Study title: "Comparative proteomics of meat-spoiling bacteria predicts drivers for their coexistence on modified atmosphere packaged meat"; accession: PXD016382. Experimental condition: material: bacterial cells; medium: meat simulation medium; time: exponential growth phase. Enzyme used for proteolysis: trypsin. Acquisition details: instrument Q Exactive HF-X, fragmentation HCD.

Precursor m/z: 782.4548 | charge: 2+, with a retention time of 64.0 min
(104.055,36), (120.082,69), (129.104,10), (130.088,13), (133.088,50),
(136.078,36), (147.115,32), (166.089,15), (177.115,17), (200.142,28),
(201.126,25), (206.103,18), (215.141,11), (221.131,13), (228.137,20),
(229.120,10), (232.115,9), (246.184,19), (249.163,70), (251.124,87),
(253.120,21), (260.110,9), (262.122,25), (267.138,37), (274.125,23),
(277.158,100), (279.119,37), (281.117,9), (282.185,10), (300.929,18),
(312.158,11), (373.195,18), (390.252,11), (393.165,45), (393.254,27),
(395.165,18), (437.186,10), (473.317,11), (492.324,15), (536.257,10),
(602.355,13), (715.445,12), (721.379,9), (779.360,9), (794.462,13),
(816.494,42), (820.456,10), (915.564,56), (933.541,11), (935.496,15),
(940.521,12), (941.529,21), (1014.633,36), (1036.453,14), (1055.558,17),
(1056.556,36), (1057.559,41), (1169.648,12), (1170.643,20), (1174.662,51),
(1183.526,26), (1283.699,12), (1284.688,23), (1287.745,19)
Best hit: LYIC[Carbamidomethyl]VVTLENLVK 99%
Precursor mass error: +13.3 ppm | Bonds covered: 10 of 12 | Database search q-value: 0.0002 | Observed mass: 1562.895 Da | Stretches of unproven order: L1-Y2, N10-L11
Annotated peaks:
(104.055,36) = unassigned, (120.082,69) = unassigned, (129.104,10) = y1-H2O, (130.088,13) = y1-NH3, (133.088,50) = unassigned,
(136.078,36) = immonium Y, (147.115,32) = y1, (166.089,15) = unassigned, (177.115,17) = unassigned, (200.142,28) = unassigned,
(201.126,25) = unassigned, (206.103,18) = unassigned, (215.141,11) = unassigned, (221.131,13) = unassigned, (228.137,20) = unassigned,
(229.120,10) = unassigned, (232.115,9) = unassigned, (246.184,19) = y2, (249.163,70) = a2, (251.124,87) = unassigned,
(253.120,21) = unassigned, (260.110,9) = unassigned, (262.122,25) = unassigned, (267.138,37) = unassigned, (274.125,23) = unassigned,
(277.158,100) = b2, (279.119,37) = unassigned, (281.117,9) = unassigned, (282.185,10) = unassigned, (300.929,18) = unassigned,
(312.158,11) = unassigned, (373.195,18) = int IC[Carbamidomethyl]V, (390.252,11) = unassigned, (393.165,45) = unassigned, (393.254,27) = unassigned,
(395.165,18) = unassigned, (437.186,10) = unassigned, (473.317,11) = y4, (492.324,15) = unassigned, (536.257,10) = int YIC[Carbamidomethyl]V,
(602.355,13) = y5, (715.445,12) = y6, (721.379,9) = unassigned, (779.360,9) = unassigned, (794.462,13) = unassigned,
(816.494,42) = y7, (820.456,10) = unassigned, (915.564,56) = y8, (933.541,11) = unassigned, (935.496,15) = unassigned,
(940.521,12) = unassigned, (941.529,21) = unassigned, (1014.633,36) = y9, (1036.453,14) = unassigned, (1055.558,17) = unassigned,
(1056.556,36) = unassigned, (1057.559,41) = unassigned, (1169.648,12) = unassigned, (1170.643,20) = unassigned, (1174.662,51) = y10,
(1183.526,26) = unassigned, (1283.699,12) = unassigned, (1284.688,23) = unassigned, (1287.745,19) = y11
Looks chimeric with: MFNLDFDSVVFVK, charge 2, m/z 780.90; its peaks: 279.12 (b2) | 393.17 (b3) | 393.25 (y3) | 492.32 (y4) | 940.52 (y8) | 1055.56 (y9)